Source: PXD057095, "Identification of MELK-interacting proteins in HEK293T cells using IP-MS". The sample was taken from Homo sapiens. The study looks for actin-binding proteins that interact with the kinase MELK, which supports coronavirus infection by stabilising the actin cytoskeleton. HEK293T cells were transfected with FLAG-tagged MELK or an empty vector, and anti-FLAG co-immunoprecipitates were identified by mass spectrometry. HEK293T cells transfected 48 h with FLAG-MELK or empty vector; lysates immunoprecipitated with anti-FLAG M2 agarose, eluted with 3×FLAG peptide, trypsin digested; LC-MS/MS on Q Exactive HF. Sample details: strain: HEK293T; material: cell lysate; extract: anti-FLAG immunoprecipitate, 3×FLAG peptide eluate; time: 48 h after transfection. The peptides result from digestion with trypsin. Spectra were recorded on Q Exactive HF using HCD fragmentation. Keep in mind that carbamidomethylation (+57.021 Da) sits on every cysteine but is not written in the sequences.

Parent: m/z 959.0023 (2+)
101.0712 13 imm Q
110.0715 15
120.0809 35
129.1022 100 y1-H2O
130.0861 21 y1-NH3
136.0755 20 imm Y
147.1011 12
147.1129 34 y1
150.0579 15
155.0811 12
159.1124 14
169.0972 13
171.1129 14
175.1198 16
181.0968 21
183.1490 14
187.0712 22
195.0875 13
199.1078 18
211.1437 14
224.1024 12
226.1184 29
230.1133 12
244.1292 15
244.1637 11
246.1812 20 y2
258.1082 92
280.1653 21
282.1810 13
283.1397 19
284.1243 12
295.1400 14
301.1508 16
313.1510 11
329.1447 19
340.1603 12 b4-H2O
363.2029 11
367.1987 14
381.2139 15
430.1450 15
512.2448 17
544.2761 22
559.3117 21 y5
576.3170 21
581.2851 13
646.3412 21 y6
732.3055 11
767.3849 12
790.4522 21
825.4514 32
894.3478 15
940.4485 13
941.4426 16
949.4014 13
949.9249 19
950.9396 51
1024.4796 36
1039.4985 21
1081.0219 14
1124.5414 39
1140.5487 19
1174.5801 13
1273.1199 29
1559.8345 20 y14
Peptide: GGDKPALDLYQLSPSEVK - 0.90
Theoretical neutral mass: 1915.9891 Da | Precursor error: +0.5 ppm | Explained intensity: 21% | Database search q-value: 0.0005 | Source protein: Phosphorylase b kinase regulatory subunit beta (PHKB, Q93100) | Residues: 891-908 | Measured neutral mass: 1915.990 Da | Order not shown by the fragments: G1-K4, P5-L12, P14-E16